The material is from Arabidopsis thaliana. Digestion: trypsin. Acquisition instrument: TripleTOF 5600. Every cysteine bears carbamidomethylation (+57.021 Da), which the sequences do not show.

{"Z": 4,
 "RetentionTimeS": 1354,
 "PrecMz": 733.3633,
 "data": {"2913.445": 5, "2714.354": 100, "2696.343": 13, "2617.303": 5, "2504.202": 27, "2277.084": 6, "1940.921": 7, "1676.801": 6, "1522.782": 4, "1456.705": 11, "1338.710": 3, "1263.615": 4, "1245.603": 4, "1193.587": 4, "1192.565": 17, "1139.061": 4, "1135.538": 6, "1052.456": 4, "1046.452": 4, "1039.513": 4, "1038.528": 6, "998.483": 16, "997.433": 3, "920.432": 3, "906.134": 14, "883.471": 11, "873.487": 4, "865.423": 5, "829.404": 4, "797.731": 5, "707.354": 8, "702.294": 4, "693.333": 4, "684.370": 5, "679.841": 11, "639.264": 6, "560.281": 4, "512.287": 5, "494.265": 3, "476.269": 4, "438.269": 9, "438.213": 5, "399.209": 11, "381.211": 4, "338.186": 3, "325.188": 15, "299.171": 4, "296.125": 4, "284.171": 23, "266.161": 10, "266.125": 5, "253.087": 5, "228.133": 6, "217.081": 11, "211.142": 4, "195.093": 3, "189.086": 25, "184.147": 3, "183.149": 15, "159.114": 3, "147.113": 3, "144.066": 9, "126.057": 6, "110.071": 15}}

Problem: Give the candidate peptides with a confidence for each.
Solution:
  DTPINLAQHTYWNLAGHDSGNILDHK, 0.99

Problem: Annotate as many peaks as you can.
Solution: 2714.354 [y(24)], 2504.202 [y(22)], 189.086 [a(2)], 284.171 [y(2)], 1192.565 [y(11)], 998.483 [y(9)], 183.149 [internal PI-28], 325.188 [internal PIN], 110.071 [Imm-H], 2696.343 [y(24)-18], 217.081 [b(2)], 679.841 [y(13)-18^2+], 883.471 [y(8)], 266.161 [y(2)-18], 438.269 [internal PINL], 1940.921 [y(17)], 228.133 [internal IN], 2277.084 [y(20)], 1135.538 [y(10)], 1676.801 [y(15)], 266.125 [internal QH], 512.287 [y(4)], 2617.303 [y(23)], 1039.513 [y(18)^2+], 211.142 [internal PI], 296.125 [b(3)-18], 693.333 [y(18)^3+], 1263.615 [y(12)], 299.171 [internal NLA], 1139.061 [y(20)^2+], 1245.603 [y(12)-18], 147.113 [y(1)], 920.432 [y(16)^2+], 494.265 [y(4)-18]

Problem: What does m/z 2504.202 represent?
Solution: You are looking at y(22) at m/z 2504.202, which corresponds to the last 22 residues (NLAQHTYWNLAGHDSGNILDHK), charge 1+.